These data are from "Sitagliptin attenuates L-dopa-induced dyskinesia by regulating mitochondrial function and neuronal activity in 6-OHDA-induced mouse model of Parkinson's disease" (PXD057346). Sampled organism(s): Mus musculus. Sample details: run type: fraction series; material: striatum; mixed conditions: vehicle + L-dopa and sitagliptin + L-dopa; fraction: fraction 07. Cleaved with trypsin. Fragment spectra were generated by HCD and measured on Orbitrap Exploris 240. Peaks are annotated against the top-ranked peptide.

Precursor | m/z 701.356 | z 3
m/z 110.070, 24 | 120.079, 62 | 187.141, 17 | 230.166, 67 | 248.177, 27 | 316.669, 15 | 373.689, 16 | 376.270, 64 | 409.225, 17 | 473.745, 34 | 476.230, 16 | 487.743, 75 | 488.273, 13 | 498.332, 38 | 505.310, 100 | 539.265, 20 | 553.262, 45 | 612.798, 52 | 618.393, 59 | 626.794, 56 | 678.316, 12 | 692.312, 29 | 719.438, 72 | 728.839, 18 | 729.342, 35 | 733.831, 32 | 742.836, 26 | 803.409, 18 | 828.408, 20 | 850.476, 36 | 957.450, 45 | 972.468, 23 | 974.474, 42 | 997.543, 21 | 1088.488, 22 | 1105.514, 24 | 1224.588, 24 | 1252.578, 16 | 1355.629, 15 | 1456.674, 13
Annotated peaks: 120.079 -> F immonium | 230.166 -> tag ion | 316.669 -> b3(2+) | 373.689 -> b4(2+) | 376.270 -> y1 | 476.230 -> b2 | 487.743 -> b6(2+) | 505.310 -> y2 | 553.262 -> b7(2+) | 618.393 -> y3 | 626.794 -> b8(2+) | 692.312 -> b9(2+) | 719.438 -> y4 | 729.342 -> b4-NH3 | 733.831 -> b10-H2O(2+) | 742.836 -> b10(2+) | 828.408 -> b5-NH3 | 850.476 -> y5 | 957.450 -> b6-NH3 | 974.474 -> b6 | 997.543 -> y6 | 1088.488 -> b7-NH3 | 1105.514 -> b7 | 1224.588 -> a8 | 1252.578 -> b8
Sequences that fit:
#1 [TMT6plex]-MDRNVEMFMTIEK[TMT6plex], probability 0.99
Mods: a TMT 6/10/11-plex tag on the N-terminus and a TMT 6/10/11-plex tag on K13
Monoisotopic mass: 2101.0776 Da
Explained intensity: 75%
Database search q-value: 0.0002
From protein: SWI/SNF complex subunit SMARCC2 (Smarcc2, Q6PDG5)
Protein's organism: Mus musculus
Neutral mass: 2101.046 Da
Residues whose order the peaks leave open: M1-D2, V5-E6